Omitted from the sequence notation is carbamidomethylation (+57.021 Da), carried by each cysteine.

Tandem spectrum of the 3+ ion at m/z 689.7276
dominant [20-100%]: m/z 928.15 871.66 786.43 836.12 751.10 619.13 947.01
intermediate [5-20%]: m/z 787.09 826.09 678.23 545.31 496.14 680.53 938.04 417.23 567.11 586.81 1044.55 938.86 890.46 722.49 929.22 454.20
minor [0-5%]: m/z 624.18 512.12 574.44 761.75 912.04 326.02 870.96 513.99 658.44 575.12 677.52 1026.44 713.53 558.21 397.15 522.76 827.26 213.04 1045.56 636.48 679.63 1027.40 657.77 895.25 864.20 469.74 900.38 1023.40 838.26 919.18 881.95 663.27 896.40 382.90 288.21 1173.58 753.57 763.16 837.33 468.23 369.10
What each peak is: 928.15 [y17 2+], 871.66 [y16 2+], 786.43 [y6 or y14 2+], 836.12 [y15 2+], 751.10 [y13 2+], 619.13 [y17 3+], 826.09 [b16 2+], 545.31 [y4], 496.14 [b5], 586.81 [y10 2+], 326.02 [b3], 558.21 [y9 2+], 397.15 [b4], 213.04 [b2], 636.48 [y11 2+]
Proposed sequence: VLIAVADNVGSNQLQEIRK (confidence 99%)
Modifications: none; Chemical formula: C89H155N27O29; Theoretical neutral mass: 2066.1484 Da; Matched intensity: 65%; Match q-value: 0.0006; Residues whose order the peaks leave open: V1-L2, D7-N8, S11-Q15, I17-K19

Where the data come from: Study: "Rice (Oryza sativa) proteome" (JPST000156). The sample under study is from Oryza sativa. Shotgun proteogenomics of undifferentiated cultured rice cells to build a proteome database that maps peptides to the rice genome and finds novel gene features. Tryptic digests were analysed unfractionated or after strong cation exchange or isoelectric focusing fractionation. Sample conditions: material: undifferentiated cultured cells; extract: tryptic digest; fraction: IEF fraction 4. Digestion was done with trypsin. Instrument | LTQ Orbitrap. Expect fragment mass errors of up to 0.5 m/z.